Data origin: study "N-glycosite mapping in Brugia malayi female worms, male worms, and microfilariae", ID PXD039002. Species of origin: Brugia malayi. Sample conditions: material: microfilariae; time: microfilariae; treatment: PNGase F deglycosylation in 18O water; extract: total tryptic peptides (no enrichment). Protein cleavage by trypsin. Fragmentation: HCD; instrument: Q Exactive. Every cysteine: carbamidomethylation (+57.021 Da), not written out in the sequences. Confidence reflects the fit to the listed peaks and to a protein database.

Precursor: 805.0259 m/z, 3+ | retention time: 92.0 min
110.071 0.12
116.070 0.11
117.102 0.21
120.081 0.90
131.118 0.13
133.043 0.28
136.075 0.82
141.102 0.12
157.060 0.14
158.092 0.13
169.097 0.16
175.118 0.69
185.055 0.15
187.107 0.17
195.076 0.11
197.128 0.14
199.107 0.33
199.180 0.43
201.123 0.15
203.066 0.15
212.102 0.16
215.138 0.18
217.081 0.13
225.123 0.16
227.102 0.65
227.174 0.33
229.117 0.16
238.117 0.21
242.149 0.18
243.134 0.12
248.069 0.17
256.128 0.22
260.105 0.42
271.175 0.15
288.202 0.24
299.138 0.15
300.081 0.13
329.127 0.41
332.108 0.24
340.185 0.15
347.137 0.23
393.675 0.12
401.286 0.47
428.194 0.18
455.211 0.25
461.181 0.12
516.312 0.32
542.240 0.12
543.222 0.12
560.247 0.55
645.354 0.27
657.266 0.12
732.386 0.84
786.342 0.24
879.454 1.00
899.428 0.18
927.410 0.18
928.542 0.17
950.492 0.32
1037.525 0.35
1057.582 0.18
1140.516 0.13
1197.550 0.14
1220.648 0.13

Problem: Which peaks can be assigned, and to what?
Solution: 120.081 -> imm F | 133.043 -> imm C(cam) | 158.092 -> y1-NH3 | 169.097 -> internal SV-H2O | 175.118 -> y1 | 185.055 -> internal DS-H2O | 187.107 -> internal SV | 199.107 -> internal PE-CO | 199.180 -> internal LL-CO | 201.123 -> internal ID-CO | 203.066 -> internal DS | 212.102 -> internal NP | 215.138 -> internal EI-CO | 217.081 -> internal SE | 225.123 -> internal EI-H2O | 227.102 -> internal PE | 227.174 -> internal LL | 229.117 -> internal ID | 243.134 -> internal EI | 248.069 -> internal CS | 260.105 -> b2 | 271.175 -> y2-NH3 | 288.202 -> y2 | 329.127 -> b3-H2O | 332.108 -> internal SED | 340.185 -> internal PEI | 347.137 -> b3 | 401.286 -> y3 | 428.194 -> b4-H2O | 455.211 -> internal PEID | 461.181 -> internal CSVN | 516.312 -> y4 | 542.240 -> b5-H2O | 543.222 -> b5-NH3 | 560.247 -> b5 | 645.354 -> y5 | 657.266 -> internal PEIDSD | 732.386 -> y6 | 786.342 -> b7 | 879.454 -> y7 | 899.428 -> b8 | 927.410 -> y16²⁺ | 950.492 -> y8 | 1037.525 -> y9 | 1197.550 -> y10

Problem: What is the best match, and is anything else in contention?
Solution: VCSVNPEIDSDCSAFSEDLLR, near certain

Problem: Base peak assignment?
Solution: m/z 879.454 corresponds to y7, i.e. the last 7 residues (FSEDLLR), charge 1+.

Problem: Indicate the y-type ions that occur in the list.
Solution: y1, y2, y3, y4, y5, y6, y7, y8, y9, y10 and y16.

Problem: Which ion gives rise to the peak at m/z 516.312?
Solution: The peak at m/z 516.312 is y4: the last 4 residues (DLLR), charge 1+.

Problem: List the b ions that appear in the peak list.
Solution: b2, b3, b5, b7 and b8.